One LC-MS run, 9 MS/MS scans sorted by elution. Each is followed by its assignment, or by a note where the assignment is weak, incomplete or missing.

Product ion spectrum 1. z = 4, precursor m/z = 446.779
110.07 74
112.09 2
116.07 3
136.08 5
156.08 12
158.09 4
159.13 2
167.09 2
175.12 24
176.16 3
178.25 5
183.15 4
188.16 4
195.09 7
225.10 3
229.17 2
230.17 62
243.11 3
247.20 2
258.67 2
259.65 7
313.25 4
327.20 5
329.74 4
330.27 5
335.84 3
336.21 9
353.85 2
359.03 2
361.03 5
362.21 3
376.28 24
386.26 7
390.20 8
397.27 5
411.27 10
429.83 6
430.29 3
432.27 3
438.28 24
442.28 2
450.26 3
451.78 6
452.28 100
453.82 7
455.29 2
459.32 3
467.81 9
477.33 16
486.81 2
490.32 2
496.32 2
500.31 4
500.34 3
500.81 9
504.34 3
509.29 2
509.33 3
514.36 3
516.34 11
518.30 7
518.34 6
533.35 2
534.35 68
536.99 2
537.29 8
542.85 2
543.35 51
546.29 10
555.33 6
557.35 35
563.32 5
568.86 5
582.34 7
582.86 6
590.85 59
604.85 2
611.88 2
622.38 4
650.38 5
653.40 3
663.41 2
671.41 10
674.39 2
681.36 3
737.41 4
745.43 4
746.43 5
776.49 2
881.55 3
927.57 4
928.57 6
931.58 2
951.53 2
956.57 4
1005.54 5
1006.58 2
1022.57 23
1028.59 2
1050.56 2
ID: (+229.16)-C(+57.02)GVK(+229.16)PLHGTK(+229.16) (very strong)
Precursor neutral mass: 1783.087 Da
Cleavage: one end was not made by the enzyme
Fragment annotation: 110.07 = imm H; 167.09 = int HG-CO; 195.09 = int HG; 230.17 = whole tag; 258.67 = y(3)-H2O 2+; 327.20 = y(4)-H2O 2+; 336.21 = y(4) 2+; 362.21 = a(1); 376.28 = y(1); 390.20 = b(1); 432.27 = y(6)-H2O 2+; 442.28 = precursor-H2O 4+; 452.28 = b(4) 2+; 459.32 = y(2)-H2O; 477.33 = y(2); 500.81 = b(5) 2+; 514.36 = int GVK(+229.16); 516.34 = y(3)-H2O; 518.30 = a(3); 534.35 = y(3); 546.29 = b(3); 557.35 = b(6) 2+; 653.40 = y(4)-H2O; 671.41 = y(4); 881.55 = y(6)

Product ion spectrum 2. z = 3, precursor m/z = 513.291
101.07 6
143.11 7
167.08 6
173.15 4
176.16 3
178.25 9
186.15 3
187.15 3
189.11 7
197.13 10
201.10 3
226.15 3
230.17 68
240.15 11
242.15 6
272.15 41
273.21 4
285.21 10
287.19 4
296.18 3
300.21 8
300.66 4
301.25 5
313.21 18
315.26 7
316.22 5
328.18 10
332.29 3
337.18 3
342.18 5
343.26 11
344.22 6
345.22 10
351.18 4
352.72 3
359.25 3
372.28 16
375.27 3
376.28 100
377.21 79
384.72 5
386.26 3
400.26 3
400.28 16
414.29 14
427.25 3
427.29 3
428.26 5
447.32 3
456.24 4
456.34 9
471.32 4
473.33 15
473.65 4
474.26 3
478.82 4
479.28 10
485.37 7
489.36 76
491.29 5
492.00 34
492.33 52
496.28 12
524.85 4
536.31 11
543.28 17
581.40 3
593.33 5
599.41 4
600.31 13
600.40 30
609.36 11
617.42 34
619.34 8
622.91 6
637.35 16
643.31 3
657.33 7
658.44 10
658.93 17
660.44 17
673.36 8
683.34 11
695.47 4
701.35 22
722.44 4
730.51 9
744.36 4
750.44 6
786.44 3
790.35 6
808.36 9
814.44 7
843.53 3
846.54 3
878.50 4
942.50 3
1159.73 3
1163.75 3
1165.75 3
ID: (+229.16)-M(+15.99)P(+15.99)C(+57.02)GTLQLK(+229.16) (weak)
Precursor neutral mass: 1536.851 Da
Fragment annotation: 101.07 = imm Q; 230.17 = whole tag; 359.25 = y(1)-NH3; 376.28 = y(1); 377.21 = b(1); 489.36 = y(2); 599.41 = y(3)-H2O; 600.40 = y(3)-NH3; 617.42 = y(3); 643.31 = b(4)-CH4SO; 730.51 = y(4); 744.36 = b(5)-CH4SO; 790.35 = b(5)-H2O; 808.36 = b(5)

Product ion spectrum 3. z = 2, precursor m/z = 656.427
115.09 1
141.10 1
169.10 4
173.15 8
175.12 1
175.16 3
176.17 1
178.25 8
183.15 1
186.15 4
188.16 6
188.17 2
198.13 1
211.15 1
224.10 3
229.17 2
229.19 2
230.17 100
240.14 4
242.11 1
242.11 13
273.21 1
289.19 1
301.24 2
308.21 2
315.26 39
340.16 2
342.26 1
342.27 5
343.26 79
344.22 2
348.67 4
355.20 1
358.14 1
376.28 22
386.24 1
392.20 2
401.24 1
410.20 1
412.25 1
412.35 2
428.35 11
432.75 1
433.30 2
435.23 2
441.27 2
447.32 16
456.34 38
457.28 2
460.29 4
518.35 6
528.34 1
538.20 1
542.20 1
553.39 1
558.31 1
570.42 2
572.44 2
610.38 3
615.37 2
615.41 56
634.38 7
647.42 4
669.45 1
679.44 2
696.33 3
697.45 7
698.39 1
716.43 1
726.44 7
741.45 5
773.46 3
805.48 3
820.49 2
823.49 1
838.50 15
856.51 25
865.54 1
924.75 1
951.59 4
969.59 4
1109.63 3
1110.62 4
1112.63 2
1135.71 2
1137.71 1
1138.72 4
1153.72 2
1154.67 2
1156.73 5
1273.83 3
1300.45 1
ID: (+229.16)-LLP(+15.99)QPAAK(+229.16) (moderate)
Precursor neutral mass: 1310.839 Da
Fragment annotation: 141.10 = int PA-CO; 169.10 = int PA; 230.17 = whole tag; 240.14 = int PAA; 242.11 = int P(+15.99)Q; 308.21 = y(4) 2+; 315.26 = a(1); 343.26 = b(1); 355.20 = int LP(+15.99)Q; 376.28 = y(1); 410.20 = int P(+15.99)QPA; 428.35 = a(2); 447.32 = y(2); 456.34 = b(2); 518.35 = y(3); 615.41 = y(4); 647.42 = precursor-H2O 2+; 669.45 = a(4); 679.44 = b(4)-H2O; 697.45 = b(4); 726.44 = y(5)-NH3; 856.51 = y(6); 865.54 = b(6); 969.59 = y(7)

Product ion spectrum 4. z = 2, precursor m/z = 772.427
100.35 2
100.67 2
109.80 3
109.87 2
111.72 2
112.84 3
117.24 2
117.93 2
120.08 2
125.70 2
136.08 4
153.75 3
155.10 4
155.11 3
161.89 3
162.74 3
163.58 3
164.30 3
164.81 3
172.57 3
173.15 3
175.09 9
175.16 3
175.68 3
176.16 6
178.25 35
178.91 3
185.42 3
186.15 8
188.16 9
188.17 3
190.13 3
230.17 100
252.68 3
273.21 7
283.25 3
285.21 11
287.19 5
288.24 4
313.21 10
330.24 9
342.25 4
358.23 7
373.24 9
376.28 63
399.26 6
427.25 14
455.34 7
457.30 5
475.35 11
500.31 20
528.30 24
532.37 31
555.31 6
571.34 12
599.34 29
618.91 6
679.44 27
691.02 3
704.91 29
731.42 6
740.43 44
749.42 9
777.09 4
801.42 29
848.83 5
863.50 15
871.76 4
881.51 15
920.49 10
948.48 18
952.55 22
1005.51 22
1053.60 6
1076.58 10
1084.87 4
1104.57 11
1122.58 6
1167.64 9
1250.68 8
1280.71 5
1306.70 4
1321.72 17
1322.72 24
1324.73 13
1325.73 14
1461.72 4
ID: (+229.16)-M(+15.99)NTAW(+15.99)FGVK(+229.16) (strong)
Precursor neutral mass: 1542.839 Da
Fragment annotation: 120.08 = imm F; 230.17 = whole tag; 376.28 = y(1); 427.25 = b(2)-CH4SO; 475.35 = y(2); 528.30 = b(3)-CH4SO; 532.37 = y(3); 599.34 = b(4)-CH4SO; 679.44 = y(4); 740.43 = precursor-CH4SO 2+; 801.42 = b(5)-CH4SO; 881.51 = y(5); 948.48 = b(6)-CH4SO; 952.55 = y(6); 1005.51 = b(7)-CH4SO; 1053.60 = y(7); 1104.57 = b(8)-CH4SO; 1167.64 = y(8)

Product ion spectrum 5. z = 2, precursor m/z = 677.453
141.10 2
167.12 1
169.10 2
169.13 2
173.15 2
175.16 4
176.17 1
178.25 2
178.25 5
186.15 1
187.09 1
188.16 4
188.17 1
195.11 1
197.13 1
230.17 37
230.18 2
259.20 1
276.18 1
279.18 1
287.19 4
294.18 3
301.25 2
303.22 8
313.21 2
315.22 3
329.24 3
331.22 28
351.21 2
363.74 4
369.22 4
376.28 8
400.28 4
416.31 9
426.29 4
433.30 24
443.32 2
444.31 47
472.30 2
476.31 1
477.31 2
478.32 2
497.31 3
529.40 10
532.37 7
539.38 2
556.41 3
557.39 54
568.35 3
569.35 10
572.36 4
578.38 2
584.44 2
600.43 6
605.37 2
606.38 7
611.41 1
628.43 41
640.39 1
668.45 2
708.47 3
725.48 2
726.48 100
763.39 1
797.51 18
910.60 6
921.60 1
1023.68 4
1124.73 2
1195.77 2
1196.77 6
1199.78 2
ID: (+229.16)-TLLAPPVGK(+229.16) (very strong)
Precursor neutral mass: 1352.891 Da
Cleavage: one end was not made by the enzyme
Fragment annotation: 141.10 = int AP-CO; 167.12 = int PP-CO; 169.10 = int AP; 169.13 = int PV-CO; 195.11 = int PP; 197.13 = int PV; 230.17 = whole tag; 294.18 = int PPV; 303.22 = a(1); 315.22 = y(4) 2+; 331.22 = b(1); 351.21 = int PPVG; 363.74 = y(5) 2+; 376.28 = y(1); 416.31 = a(2); 426.29 = b(2)-H2O; 433.30 = y(2); 444.31 = b(2); 529.40 = a(3); 532.37 = y(3); 539.38 = b(3)-H2O; 557.39 = b(3); 600.43 = a(4); 611.41 = y(4)-H2O; 628.43 = b(4); 668.45 = precursor-H2O 2+; 725.48 = b(5); 726.48 = y(5); 797.51 = y(6); 910.60 = y(7); 921.60 = b(7); 1023.68 = y(8)

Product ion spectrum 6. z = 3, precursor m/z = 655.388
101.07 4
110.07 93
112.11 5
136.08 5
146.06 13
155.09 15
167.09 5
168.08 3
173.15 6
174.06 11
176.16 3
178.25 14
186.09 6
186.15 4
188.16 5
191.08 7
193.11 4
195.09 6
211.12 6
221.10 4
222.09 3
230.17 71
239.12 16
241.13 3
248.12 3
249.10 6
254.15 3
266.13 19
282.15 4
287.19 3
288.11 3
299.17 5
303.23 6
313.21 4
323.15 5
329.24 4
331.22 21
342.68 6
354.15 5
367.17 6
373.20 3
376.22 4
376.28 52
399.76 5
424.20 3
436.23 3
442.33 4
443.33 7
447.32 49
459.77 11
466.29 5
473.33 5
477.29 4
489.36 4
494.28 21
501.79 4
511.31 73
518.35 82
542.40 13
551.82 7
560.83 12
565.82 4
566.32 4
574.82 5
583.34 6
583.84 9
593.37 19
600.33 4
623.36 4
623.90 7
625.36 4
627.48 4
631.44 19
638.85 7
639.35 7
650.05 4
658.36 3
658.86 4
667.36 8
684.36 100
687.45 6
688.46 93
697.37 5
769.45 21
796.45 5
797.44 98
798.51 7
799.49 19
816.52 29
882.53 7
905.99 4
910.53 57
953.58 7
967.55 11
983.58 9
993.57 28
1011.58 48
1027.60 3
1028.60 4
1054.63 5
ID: (+229.16)-TYW(+3.99)LLTHQGIAAK(+229.16) (strong)
Precursor neutral mass: 1963.142 Da
Fragment annotation: 101.07 = imm Q; 110.07 = imm H; 136.08 = imm Y; 186.09 = int QG; 211.12 = int TH-CO; 221.10 = int TH-H2O; 230.17 = whole tag; 239.12 = int TH; 266.13 = int HQ; 299.17 = int QGI; 303.23 = a(1); 323.15 = int HQG; 331.22 = b(1); 354.15 = int YW(+3.99); 367.17 = int THQ; 376.28 = y(1); 424.20 = int THQG; 436.23 = int HQGI; 447.32 = y(2); 466.29 = a(2); 477.29 = y(7) 2+; 494.28 = b(2); 518.35 = y(3); 565.82 = b(7)-H2O 2+; 566.32 = b(7)-H2O 2+ iso1; 574.82 = b(7) 2+; 631.44 = y(4); 638.85 = b(8) 2+; 639.35 = b(8) 2+ iso1; 658.36 = b(9)-H2O 2+; 658.86 = b(9)-NH3 2+; 667.36 = b(9) 2+; 684.36 = b(3); 688.46 = y(5); 769.45 = a(4); 797.44 = b(4); 799.49 = y(6)-NH3; 816.52 = y(6); 882.53 = a(5); 910.53 = b(5); 953.58 = y(7); 983.58 = a(6); 993.57 = b(6)-H2O; 1011.58 = b(6); 1054.63 = y(8)

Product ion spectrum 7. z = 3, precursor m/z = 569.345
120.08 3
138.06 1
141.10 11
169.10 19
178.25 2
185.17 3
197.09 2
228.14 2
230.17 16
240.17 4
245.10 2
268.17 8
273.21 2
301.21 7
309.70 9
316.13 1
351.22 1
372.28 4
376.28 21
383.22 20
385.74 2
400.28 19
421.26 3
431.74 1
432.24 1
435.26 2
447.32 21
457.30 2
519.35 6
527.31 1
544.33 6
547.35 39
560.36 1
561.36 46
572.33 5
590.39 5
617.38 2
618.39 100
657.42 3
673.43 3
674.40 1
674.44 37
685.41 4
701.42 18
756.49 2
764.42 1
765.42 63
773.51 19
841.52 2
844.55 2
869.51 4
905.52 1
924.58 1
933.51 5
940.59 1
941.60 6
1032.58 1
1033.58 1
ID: (+229.16)-AVFAM(+15.99)PAVINAK(+229.16) (very strong)
Precursor neutral mass: 1705.013 Da
Cleavage: one end was not made by the enzyme
Fragment annotation: 120.08 = imm F; 141.10 = int PA-CO; 169.10 = int PA; 228.14 = int IN; 230.17 = whole tag; 245.10 = int M(+15.99)P; 268.17 = int PAV; 273.21 = a(1); 301.21 = b(1); 316.13 = int AM(+15.99)P; 372.28 = a(2); 376.28 = y(1); 400.28 = b(2); 447.32 = y(2); 519.35 = a(3); 544.33 = y(3)-NH3; 547.35 = b(3); 561.36 = y(3); 590.39 = a(4); 618.39 = b(4); 657.42 = y(4)-NH3; 674.44 = y(4); 701.42 = b(5)-CH4SO; 756.49 = y(5)-NH3; 765.42 = b(5); 773.51 = y(5); 844.55 = y(6); 869.51 = b(7)-CH4SO; 905.52 = a(7); 924.58 = y(7)-NH3; 933.51 = b(7); 941.60 = y(7); 1032.58 = b(8); 1033.58 = b(8) iso1

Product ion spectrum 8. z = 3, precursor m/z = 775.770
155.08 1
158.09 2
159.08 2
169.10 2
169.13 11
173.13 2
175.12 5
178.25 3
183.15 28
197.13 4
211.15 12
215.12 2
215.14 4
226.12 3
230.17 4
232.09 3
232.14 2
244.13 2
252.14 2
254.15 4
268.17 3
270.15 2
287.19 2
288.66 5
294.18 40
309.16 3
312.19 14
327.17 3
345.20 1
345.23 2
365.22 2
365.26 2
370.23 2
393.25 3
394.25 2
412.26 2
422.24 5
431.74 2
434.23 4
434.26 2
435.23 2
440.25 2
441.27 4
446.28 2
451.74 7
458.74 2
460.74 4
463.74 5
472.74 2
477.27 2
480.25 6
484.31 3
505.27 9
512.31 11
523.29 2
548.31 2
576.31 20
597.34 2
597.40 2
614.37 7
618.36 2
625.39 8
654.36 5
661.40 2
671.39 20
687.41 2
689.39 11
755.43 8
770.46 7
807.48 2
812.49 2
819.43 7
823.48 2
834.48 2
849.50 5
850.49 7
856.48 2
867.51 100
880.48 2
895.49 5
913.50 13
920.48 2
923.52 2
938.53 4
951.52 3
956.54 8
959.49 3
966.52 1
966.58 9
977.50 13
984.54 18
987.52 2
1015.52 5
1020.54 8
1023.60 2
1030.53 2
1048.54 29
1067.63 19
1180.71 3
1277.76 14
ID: (+229.16)-GM(+31.99)AALNTGAPITVPVGPATLGR (strong)
Precursor neutral mass: 2324.288 Da
Fragment annotation: 155.08 = int GP; 158.09 = y(1)-NH3; 159.08 = int TG; 169.10 = int AP; 169.13 = int VP-CO; 175.12 = y(1); 183.15 = int PI-CO; 197.13 = int VP; 211.15 = int PI; 215.12 = y(2)-NH3; 215.14 = int IT; 226.12 = int GAP; 230.17 = whole tag; 232.14 = y(2); 252.14 = int PAT-H2O; 254.15 = int PVG; 270.15 = int PAT; 287.19 = b(1); 294.18 = int PIT-H2O; 312.19 = int PIT; 327.17 = int TGAP; 345.23 = y(3); 422.24 = int PVGPA; 434.26 = y(9) 2+; 440.25 = int PATLG; 446.28 = y(4); 523.29 = int PVGPAT; 597.34 = y(6)-NH3; 614.37 = y(6); 654.36 = y(7)-NH3; 671.39 = y(7); 770.46 = y(8); 819.43 = b(6); 849.50 = y(9)-H2O; 850.49 = y(9)-NH3; 867.51 = y(9); 920.48 = b(7); 959.49 = b(8)-H2O; 966.58 = y(10); 977.50 = b(8); 1020.54 = a(9); 1030.53 = b(9)-H2O; 1048.54 = b(9); 1067.63 = y(11); 1180.71 = y(12); 1277.76 = y(13)

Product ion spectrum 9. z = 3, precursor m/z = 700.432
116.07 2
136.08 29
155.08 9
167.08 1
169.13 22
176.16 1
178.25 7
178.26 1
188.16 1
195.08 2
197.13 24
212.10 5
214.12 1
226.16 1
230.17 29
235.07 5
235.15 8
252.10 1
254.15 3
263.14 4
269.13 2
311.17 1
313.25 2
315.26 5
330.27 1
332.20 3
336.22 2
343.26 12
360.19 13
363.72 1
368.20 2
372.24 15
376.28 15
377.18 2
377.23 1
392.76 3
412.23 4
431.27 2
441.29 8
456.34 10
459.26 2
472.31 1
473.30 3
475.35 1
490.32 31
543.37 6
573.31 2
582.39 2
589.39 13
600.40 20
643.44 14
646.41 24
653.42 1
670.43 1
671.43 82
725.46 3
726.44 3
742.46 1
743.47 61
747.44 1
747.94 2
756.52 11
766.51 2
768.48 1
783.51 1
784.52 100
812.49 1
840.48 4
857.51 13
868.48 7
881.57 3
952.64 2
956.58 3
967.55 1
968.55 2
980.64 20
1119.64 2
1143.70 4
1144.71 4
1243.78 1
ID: (+229.16)-IISGAIPVYVNPGVNK(+229.16) (very strong)
Precursor neutral mass: 2098.274 Da
Cleavage: one end was not made by the enzyme
Fragment annotation: 136.08 = imm Y; 155.08 = int PG; 169.13 = int PV-CO; 197.13 = int PV; 212.10 = int NP; 214.12 = int VN; 230.17 = whole tag; 235.15 = int VY-CO; 254.15 = int PGV; 263.14 = int VY; 269.13 = int NPG; 311.17 = int VNP; 315.26 = a(1); 343.26 = b(1); 360.19 = int PVY; 363.72 = y(5)-NH3 2+; 368.20 = int VNPG; 372.24 = y(5) 2+; 376.28 = y(1); 377.18 = int YVN; 456.34 = b(2); 459.26 = int PVYV; 472.31 = y(2)-H2O; 473.30 = y(2)-NH3; 490.32 = y(2); 543.37 = b(3); 573.31 = int PVYVN; 582.39 = b(4)-H2O; 589.39 = y(3); 600.40 = b(4); 643.44 = a(5); 646.41 = y(4); 653.42 = b(5)-H2O; 671.43 = b(5); 726.44 = y(5)-NH3; 743.47 = y(5); 756.52 = a(6); 766.51 = b(6)-H2O; 784.52 = b(6); 840.48 = y(6)-NH3; 857.51 = y(6); 881.57 = b(7); 952.64 = a(8); 956.58 = y(7); 980.64 = b(8); 1119.64 = y(8); 1143.70 = b(9); 1144.71 = b(9) iso1

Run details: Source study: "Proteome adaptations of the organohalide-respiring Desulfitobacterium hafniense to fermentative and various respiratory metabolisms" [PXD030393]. Taxonomy: Desulfitobacterium hafniense DCB-2. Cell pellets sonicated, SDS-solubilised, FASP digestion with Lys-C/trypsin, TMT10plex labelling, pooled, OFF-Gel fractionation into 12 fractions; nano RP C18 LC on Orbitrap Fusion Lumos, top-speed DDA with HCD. Sample details: strain: DCB-2; material: cells; extract: OFF-Gel peptide fraction; fraction: 12. The peptides come from proteins digested with trypsin. Mass spectrometer: Orbitrap Fusion Lumos. Fragmentation method: HCD.